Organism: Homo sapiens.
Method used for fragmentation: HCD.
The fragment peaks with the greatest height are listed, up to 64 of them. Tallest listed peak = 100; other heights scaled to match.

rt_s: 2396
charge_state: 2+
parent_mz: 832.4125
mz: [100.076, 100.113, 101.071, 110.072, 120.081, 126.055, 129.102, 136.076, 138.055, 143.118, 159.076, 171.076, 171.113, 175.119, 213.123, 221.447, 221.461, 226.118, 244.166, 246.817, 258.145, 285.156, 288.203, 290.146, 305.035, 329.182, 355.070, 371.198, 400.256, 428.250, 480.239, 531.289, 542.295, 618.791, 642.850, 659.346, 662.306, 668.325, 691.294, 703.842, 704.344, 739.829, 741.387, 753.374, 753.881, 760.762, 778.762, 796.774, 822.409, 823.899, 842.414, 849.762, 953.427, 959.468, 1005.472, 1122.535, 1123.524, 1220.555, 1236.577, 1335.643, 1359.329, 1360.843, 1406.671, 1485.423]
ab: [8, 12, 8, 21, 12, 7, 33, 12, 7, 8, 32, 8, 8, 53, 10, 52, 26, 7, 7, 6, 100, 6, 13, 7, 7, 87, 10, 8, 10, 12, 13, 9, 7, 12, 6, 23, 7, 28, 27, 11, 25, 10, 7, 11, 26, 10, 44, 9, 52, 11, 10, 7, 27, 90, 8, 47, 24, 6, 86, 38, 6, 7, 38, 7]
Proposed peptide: SAVAVNYHYQQIDR
Confidence: 99%
Mods: none
Formula: C73H110N22O23
Monoisotopic mass: 1662.8114 Da
Precursor error: -0.6 ppm
Explained intensity: 64%
Bond coverage: 11 of 13
From protein: Threonine synthase-like 2 (THNSL2, Q86YJ6)
Residues: 393-406
Neutral mass: 1662.810 Da
Stretches of unproven order: S1-A2, Q11-I12
Peak annotations:
258.15	b3+
959.47	y7+
329.18	b4+
1236.58	y9+
175.12	y1+
822.41	y6+
1122.54	y8+
1406.67	y11+
1335.64	y10+
159.08	b2+
668.33	y10++
659.35	y5+
110.07	immonium H
480.24	y7++
428.25	b5+
618.79	y9++
136.08	immonium Y
753.37	y12++
823.90	prec-NH3++
703.84	y11++
400.26	a5+
842.41	b8+
531.29	y4+
143.12	internal AV-CO
101.07	immonium Q
1005.47	b9+
171.11	internal AV
290.15	y2+
542.30	b6+
285.16	internal AVN